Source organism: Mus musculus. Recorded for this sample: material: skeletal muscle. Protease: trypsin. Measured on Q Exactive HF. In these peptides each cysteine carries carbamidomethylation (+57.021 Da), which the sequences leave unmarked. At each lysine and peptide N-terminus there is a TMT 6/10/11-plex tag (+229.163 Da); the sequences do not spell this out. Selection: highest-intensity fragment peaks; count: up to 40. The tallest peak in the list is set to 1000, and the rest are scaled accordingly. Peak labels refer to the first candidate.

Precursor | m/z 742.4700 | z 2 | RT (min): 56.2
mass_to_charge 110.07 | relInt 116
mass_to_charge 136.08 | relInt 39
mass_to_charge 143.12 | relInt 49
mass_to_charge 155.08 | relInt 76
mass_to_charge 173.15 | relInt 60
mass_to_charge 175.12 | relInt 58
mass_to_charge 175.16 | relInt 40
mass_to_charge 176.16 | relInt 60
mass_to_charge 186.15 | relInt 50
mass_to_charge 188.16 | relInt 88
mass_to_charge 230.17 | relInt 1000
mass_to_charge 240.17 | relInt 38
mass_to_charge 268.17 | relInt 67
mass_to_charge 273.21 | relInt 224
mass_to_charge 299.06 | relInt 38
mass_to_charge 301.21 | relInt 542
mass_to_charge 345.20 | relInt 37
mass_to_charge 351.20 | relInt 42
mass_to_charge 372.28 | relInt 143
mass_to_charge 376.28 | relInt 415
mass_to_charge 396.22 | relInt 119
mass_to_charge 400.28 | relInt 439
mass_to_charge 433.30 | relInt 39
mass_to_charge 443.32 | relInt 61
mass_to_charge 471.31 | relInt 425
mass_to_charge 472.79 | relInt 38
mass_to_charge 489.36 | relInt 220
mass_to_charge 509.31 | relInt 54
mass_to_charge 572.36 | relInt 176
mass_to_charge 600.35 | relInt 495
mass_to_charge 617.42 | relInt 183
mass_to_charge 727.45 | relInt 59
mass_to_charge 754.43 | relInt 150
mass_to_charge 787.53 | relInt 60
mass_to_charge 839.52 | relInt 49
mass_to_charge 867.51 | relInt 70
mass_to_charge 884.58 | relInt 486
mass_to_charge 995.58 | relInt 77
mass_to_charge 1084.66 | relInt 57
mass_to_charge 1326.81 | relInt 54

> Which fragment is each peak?
155.08 internal-PG; 230.17 intact tag; 268.17 internal-PGI; 273.21 a1; 301.21 b1; 372.28 a2; 376.28 y1; 396.22 internal-PGIQ; 400.28 b2; 443.32 a3; 471.31 b3; 489.36 y2; 509.31 internal-PGIQL; 572.36 a4; 600.35 b4; 617.42 y3; 754.43 b6; 787.53 y5; 839.52 a7; 867.51 b7; 884.58 y6; 995.58 b8; 1084.66 y8

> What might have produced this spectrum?
1) AVAEPGIQLK	confident

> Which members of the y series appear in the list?
y1, y2, y3, y5, y6 and y8.

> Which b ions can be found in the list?
b1, b2, b3, b4, b6, b7 and b8.